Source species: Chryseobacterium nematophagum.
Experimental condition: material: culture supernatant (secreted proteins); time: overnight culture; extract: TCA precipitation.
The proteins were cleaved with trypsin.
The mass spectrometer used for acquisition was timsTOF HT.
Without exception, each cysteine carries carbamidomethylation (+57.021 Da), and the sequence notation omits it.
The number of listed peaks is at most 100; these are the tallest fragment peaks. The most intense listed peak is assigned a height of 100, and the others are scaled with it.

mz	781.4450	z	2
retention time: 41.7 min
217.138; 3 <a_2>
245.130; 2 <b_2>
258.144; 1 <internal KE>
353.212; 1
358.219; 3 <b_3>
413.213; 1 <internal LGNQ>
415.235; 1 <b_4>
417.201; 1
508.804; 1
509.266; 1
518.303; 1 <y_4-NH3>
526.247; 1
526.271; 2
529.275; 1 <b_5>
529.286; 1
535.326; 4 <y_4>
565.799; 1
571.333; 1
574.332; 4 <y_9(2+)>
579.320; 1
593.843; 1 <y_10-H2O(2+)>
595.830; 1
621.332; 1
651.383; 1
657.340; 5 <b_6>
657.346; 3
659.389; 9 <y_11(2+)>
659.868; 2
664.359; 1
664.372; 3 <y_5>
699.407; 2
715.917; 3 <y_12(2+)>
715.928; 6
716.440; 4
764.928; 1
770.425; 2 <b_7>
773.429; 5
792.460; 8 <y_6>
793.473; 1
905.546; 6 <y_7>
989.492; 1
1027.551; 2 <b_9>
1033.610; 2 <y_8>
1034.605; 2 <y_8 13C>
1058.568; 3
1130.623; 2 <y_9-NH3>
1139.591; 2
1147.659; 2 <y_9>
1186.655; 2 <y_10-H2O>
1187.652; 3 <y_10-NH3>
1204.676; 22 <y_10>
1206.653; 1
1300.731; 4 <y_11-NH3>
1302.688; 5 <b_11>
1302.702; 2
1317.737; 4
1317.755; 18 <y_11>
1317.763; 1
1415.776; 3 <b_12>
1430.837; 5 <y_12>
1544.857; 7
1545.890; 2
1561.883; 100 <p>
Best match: MLLGNQLKEQFLK (confidence 0.99)
Modifications: none
Chemical formula: C71H120N18O19S
Theoretical neutral mass: 1560.8698 Da
Backbone bonds with an ion: 11 of 12
Measured neutral mass: 1560.875 Da